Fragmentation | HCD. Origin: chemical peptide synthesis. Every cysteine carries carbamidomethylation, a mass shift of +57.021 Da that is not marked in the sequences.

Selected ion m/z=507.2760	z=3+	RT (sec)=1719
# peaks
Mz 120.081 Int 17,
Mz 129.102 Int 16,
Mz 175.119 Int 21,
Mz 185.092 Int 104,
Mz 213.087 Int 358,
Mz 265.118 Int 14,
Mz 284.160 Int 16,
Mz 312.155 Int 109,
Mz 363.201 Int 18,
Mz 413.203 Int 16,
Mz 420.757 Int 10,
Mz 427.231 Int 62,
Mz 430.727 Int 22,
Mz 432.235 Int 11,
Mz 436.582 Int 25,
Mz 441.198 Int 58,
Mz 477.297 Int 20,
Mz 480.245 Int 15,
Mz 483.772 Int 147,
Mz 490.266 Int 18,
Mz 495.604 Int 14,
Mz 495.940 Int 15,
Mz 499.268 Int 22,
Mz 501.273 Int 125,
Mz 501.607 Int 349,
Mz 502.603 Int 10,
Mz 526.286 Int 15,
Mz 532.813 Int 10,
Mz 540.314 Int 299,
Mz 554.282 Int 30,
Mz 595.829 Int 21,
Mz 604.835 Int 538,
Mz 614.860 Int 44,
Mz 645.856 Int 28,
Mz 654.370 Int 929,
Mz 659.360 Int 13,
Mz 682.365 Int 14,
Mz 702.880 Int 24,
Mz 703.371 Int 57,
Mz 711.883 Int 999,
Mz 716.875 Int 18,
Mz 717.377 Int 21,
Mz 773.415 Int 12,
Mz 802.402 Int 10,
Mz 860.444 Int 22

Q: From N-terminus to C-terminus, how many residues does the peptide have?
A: A total of 12 residues.

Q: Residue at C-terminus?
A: R = arginine.

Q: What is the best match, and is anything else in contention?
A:
  PDVELIQHRAWR [0.99]

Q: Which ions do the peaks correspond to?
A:
mz,ion
175.119,y1
432.235,y3
363.201,y5++
427.231,y6++
483.772,y7++
540.314,y8++
604.835,y9++
654.370,y10++
436.582,y10+++
711.883,y11++
213.087,b2
312.155,b3
441.198,b4
554.282,b5
595.829,y9-H2O++
645.856,y10-NH3++
702.880,y11-H2O++
703.371,y11-NH3++
185.092,a2
284.160,a3
413.203,a4
526.286,a5
501.273,precursor-H2O+++